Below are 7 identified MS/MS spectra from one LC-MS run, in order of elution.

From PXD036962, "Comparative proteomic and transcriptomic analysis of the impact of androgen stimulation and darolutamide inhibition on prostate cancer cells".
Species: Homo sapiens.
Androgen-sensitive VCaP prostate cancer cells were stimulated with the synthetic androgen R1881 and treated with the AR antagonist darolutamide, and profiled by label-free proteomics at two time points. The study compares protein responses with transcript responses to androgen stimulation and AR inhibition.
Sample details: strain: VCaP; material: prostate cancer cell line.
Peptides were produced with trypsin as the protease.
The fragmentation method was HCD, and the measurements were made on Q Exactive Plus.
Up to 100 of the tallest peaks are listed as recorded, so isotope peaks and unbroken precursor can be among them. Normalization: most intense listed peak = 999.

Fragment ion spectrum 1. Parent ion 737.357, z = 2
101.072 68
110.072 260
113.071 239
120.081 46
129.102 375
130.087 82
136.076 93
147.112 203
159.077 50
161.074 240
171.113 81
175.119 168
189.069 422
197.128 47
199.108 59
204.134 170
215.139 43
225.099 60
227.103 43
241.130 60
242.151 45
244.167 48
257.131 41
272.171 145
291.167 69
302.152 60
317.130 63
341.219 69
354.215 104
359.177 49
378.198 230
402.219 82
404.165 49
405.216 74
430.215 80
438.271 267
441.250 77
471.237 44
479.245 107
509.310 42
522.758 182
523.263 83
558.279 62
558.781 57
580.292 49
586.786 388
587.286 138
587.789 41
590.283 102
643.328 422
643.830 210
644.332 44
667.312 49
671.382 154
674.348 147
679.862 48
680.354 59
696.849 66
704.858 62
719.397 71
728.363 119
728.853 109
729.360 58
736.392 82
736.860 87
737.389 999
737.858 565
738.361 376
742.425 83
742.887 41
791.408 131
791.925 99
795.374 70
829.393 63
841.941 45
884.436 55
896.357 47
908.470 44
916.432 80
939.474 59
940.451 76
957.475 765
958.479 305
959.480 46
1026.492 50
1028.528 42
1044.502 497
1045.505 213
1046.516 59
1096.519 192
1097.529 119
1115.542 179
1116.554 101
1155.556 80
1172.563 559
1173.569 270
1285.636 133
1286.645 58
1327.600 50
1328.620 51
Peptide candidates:
#1 GMLGASPNRPDSSGK (0.99)
Modifications: none; Theoretical neutral mass: 1472.7042 Da; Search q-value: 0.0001
Labelled peaks: 957.475 y9, 1172.563 y12, 1044.502 y10, 189.069 b2, 643.328 y13^2+, 586.786 y12^2+, 129.102 y1-H2O, 958.479 y9 isotope, 1173.569 y12 isotope, 161.074 a2, 378.198 y4, 1045.505 y10 isotope, 643.830 y13^2+ isotope, 147.112 y1, 1096.519 b11, 522.758 y10^2+, 1115.542 y11, 204.134 y2, 587.286 y12^2+ isotope, 1285.636 y13, 728.363 precursor-H2O^2+, 1097.529 b11 isotope, 728.853 precursor-NH3^2+, 479.245 y9^2+, 590.283 y6, 1116.554 y11 isotope, 523.263 y10^2+ isotope, 130.087 y1-NH3, 402.219 a5, 171.113 LG internal, 430.215 b5, 940.451 y9-NH3, 291.167 y3, 558.279 y11^2+, 302.152 b3, 939.474 y9-H2O, 1046.516 y10 2nd isotope, 729.360 precursor-NH3^2+ isotope, 1286.645 y13 isotope, 558.781 y11^2+ isotope, 884.436 b9, 1026.492 y10-H2O, 159.077 AS internal, 1327.600 b14, 359.177 b4, 667.312 PNRPDS internal, 959.480 y9 2nd isotope, 242.151 LGA internal, 644.332 y13^2+ 2nd isotope, 587.789 y12^2+ 2nd isotope

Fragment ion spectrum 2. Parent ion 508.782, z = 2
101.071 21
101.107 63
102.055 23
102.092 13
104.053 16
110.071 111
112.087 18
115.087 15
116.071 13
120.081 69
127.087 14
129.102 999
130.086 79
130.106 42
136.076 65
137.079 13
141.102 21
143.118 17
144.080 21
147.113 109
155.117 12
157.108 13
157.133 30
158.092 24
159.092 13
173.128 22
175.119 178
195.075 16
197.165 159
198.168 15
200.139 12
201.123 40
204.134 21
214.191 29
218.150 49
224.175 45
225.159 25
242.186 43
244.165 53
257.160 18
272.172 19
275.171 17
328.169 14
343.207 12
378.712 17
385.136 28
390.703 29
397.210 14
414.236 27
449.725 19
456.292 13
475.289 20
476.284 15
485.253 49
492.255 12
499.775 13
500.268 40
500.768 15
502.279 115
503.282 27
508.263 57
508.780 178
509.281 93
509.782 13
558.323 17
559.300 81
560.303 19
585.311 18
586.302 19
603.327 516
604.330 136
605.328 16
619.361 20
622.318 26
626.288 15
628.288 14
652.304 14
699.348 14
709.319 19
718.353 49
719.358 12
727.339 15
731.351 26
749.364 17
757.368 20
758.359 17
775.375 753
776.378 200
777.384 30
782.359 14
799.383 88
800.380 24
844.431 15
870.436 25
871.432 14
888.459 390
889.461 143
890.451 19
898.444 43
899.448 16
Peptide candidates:
#1 KIGDTPMVR (0.99)
Modifications: none; Theoretical neutral mass: 1015.5485 Da; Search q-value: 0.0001
Labelled peaks: 775.375 y7, 603.327 y5, 888.459 y8, 776.378 y7 isotope, 508.780 precursor^2+, 175.119 y1, 889.461 y8 isotope, 604.330 y5 isotope, 502.279 y4, 509.281 precursor^2+ isotope, 101.107 a1, 718.353 y6, 485.253 y4-NH3, 224.175 b2-H2O, 242.186 b2, 500.268 precursor-NH3^2+, 777.384 y7 2nd isotope, 214.191 a2, 414.236 b4, 503.282 y4 isotope, 225.159 b2-NH3, 158.092 y1-NH3, 757.368 y7-H2O, 586.302 y5-NH3, 112.087 imm R-NH3, 257.160 y2-NH3, 585.311 y5-H2O, 104.053 imm M, 605.328 y5 2nd isotope, 500.768 precursor-NH3^2+ isotope, 328.169 PMV internal, 397.210 b4-NH3, 157.108 y1-H2O, 499.775 precursor-H2O^2+, 509.782 precursor^2+ 2nd isotope, 719.358 y6 isotope

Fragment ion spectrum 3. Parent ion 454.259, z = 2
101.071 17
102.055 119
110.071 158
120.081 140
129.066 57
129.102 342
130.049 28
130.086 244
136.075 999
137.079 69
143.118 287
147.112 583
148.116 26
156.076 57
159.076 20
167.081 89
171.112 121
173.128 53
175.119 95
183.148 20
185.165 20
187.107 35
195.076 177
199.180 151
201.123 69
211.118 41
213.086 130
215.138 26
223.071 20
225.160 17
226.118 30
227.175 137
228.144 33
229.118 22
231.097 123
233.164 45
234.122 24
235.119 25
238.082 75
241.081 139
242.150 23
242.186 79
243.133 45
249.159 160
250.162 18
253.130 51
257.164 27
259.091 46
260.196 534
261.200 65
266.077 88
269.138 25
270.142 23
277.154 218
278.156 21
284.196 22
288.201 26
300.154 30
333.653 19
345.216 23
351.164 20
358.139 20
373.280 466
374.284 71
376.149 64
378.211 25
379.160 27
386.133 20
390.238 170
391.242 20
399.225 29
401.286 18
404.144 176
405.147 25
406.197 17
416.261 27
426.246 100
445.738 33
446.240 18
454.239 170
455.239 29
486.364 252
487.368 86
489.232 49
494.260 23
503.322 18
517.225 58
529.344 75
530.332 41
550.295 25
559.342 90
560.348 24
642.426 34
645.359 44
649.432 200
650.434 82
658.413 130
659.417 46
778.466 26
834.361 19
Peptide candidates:
#1 EEYLLLK (0.99)
Modifications: none; Theoretical neutral mass: 906.5062 Da; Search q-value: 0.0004
Labelled peaks: 136.075 imm Y, 147.112 y1, 260.196 y2, 373.280 y3, 129.102 y1-H2O, 486.364 y4, 130.086 y1-NH3, 277.154 YL internal, 649.432 y5, 404.144 b3-H2O, 390.238 YLL internal, 249.159 YL-CO internal, 199.180 LL-CO internal, 241.081 b2-H2O, 227.175 LL internal, 231.097 a2, 102.055 a1, 487.368 y4 isotope, 650.434 y5 isotope, 242.186 y2-H2O, 374.284 y3 isotope, 137.079 imm Y isotope, 261.200 y2 isotope, 517.225 b4-H2O, 259.091 b2, 778.466 y6, 148.116 y1 isotope, 405.147 b3-H2O isotope, 278.156 YL internal isotope, 391.242 YLL internal isotope, 503.322 YLLL internal, 250.162 YL-CO internal isotope, 406.197 EYL internal

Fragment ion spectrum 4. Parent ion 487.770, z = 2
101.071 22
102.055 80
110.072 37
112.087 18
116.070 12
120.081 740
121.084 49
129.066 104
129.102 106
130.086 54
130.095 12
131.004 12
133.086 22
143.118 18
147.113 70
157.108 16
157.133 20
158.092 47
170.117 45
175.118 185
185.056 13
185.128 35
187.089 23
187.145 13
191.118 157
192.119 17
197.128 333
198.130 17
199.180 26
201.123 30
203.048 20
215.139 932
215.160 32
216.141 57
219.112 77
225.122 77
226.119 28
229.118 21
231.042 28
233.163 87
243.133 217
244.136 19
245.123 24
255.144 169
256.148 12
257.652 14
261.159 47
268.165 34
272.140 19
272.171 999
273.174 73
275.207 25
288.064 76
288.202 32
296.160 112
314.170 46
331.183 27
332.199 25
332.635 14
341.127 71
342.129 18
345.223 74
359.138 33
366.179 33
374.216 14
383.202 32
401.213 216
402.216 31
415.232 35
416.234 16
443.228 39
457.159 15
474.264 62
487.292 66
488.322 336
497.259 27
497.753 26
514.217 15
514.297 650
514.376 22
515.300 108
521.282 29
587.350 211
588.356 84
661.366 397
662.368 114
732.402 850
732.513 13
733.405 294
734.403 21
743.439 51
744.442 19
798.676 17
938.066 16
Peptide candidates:
#1 EIAFLEPR (0.99)
Modifications: none; Theoretical neutral mass: 973.5233 Da; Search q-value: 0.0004
Labelled peaks: 272.171 y2, 215.139 a2, 732.402 y6, 120.081 imm F, 514.297 y4, 661.366 y5, 733.405 y6 isotope, 243.133 b2, 401.213 y3, 175.118 y1, 255.144 y2-NH3, 191.118 AF-CO internal, 662.368 y5 isotope, 296.160 b3-H2O, 515.300 y4 isotope, 233.163 FL-CO internal, 102.055 a1, 219.112 AF internal, 225.122 b2-H2O, 273.174 y2 isotope, 216.141 a2 isotope, 121.084 imm F isotope, 261.159 FL internal, 158.092 y1-NH3, 314.170 b3, 443.228 b4-H2O, 185.128 IA internal, 383.202 y3-H2O, 402.216 y3 isotope, 331.183 y5^2+, 332.199 IAF internal, 734.403 y6 2nd isotope, 157.133 IA-CO internal, 244.136 b2 isotope, 112.087 imm R-NH3, 192.119 AF-CO internal isotope, 157.108 y1-H2O, 257.652 y4^2+, 256.148 y2-NH3 isotope

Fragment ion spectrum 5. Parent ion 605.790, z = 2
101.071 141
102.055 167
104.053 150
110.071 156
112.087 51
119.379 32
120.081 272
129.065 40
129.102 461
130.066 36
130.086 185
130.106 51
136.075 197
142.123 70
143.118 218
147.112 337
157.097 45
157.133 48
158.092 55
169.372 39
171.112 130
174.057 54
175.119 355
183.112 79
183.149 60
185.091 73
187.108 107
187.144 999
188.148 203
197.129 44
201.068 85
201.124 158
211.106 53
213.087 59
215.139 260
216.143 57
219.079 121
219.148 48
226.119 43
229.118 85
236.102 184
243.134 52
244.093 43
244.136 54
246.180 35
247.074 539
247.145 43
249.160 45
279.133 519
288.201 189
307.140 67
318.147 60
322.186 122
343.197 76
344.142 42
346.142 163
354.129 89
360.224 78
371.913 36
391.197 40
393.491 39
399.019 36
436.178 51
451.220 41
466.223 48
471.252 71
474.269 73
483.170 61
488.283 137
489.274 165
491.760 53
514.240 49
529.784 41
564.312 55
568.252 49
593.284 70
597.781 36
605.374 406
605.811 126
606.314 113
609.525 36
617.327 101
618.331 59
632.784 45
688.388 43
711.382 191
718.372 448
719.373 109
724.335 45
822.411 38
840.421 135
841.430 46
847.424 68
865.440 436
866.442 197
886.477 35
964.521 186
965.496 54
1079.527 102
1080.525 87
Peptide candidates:
#1 MDVFTEAELR (0.99)
Modifications: none; Theoretical neutral mass: 1209.5700 Da; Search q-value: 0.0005
Labelled peaks: 247.074 b2, 718.372 y6, 865.440 y7, 175.119 y1, 120.081 imm F, 866.442 y7 isotope, 288.201 y2, 964.521 y8, 102.055 imm E, 346.142 b3, 104.053 imm M, 488.283 y4, 219.079 a2, 719.373 y6 isotope, 1079.527 y9, 617.327 y5, 1080.525 y9 isotope, 471.252 y4-NH3, 847.424 y7-H2O, 318.147 a3, 618.331 y5 isotope, 158.092 y1-NH3, 112.087 imm R-NH3

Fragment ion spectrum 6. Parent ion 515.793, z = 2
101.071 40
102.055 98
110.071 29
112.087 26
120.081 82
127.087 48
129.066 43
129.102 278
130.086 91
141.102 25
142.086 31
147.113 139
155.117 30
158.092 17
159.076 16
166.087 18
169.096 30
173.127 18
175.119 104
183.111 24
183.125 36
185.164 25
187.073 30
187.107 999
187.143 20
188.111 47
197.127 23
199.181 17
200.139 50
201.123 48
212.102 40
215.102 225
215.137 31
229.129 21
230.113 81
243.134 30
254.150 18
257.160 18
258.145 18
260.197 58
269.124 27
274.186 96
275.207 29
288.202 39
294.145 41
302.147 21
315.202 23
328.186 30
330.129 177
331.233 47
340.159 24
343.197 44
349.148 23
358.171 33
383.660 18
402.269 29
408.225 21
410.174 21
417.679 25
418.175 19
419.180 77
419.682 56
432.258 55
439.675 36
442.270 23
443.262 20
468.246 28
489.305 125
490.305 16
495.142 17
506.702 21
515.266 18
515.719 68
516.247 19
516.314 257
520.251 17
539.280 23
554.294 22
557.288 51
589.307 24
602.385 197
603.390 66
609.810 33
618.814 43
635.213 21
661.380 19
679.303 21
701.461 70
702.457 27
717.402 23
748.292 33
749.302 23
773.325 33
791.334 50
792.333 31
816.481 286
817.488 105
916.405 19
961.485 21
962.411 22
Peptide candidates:
#1 DVDVLSAALK (0.99)
Modifications: none; Theoretical neutral mass: 1029.5706 Da; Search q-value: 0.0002
Labelled peaks: 187.107 a2, 816.481 y8, 129.102 y1-H2O, 215.102 b2, 602.385 y6, 330.129 b3, 147.113 y1, 489.305 y5, 817.488 y8 isotope, 130.086 y1-NH3, 230.113 SAA internal, 701.461 y7, 603.390 y6 isotope, 260.197 y2, 201.123 LS internal, 331.233 y3, 188.111 a2 isotope, 343.197 LSAA internal, 212.102 SAA-H2O internal, 328.186 DVL internal, 402.269 y4, 183.111 LS-H2O internal, 173.127 LS-CO internal, 159.076 SA internal, 490.305 y5 isotope

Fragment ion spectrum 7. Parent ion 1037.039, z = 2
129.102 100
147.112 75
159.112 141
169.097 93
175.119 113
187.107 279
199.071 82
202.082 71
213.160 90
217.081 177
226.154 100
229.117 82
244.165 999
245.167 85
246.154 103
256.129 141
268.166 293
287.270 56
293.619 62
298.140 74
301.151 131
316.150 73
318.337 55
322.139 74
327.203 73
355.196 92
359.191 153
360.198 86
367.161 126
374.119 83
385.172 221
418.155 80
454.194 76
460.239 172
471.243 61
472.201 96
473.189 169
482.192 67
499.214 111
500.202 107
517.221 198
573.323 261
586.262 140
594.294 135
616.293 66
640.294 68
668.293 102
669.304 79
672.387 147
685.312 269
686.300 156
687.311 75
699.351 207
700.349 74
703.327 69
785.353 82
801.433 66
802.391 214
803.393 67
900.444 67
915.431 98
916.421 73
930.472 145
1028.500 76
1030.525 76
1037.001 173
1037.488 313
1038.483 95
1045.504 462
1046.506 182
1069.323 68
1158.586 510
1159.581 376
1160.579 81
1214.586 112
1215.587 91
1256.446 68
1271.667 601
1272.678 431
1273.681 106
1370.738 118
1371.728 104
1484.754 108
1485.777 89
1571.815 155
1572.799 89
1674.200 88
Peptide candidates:
#1 VSVSESNVLLDEEVLTDPK (0.90)
Modifications: none; Theoretical neutral mass: 2072.0525 Da; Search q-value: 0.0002
Labelled peaks: 244.165 y2, 1271.667 y11, 1158.586 y10, 1045.504 y9, 1272.678 y11 isotope, 1159.581 y10 isotope, 268.166 b3-H2O, 187.107 b2, 685.312 b7-H2O, 573.323 y5, 802.391 b8, 1046.506 y9 isotope, 217.081 SE internal, 460.239 y4, 473.189 DEEV internal, 686.300 b7-NH3, 1571.815 y14, 359.191 y3, 672.387 y6, 930.472 y8, 159.112 a2, 301.151 SNV internal, 1370.738 y12, 1273.681 y11 2nd isotope, 226.154 y2-H2O, 129.102 y1-H2O, 169.097 b2-H2O, 355.196 b4-H2O, 213.160 VL internal, 245.167 y2 isotope, 374.119 DEE internal, 229.117 LD internal, 199.071 SE-H2O internal, 1160.579 y10 2nd isotope, 418.155 SESN internal, 147.112 y1, 298.140 VSE-H2O internal, 316.150 VSE internal, 327.203 NVL internal, 202.082 SN internal, 703.327 b7, 803.393 b8 isotope, 801.433 y7, 471.243 LLDE internal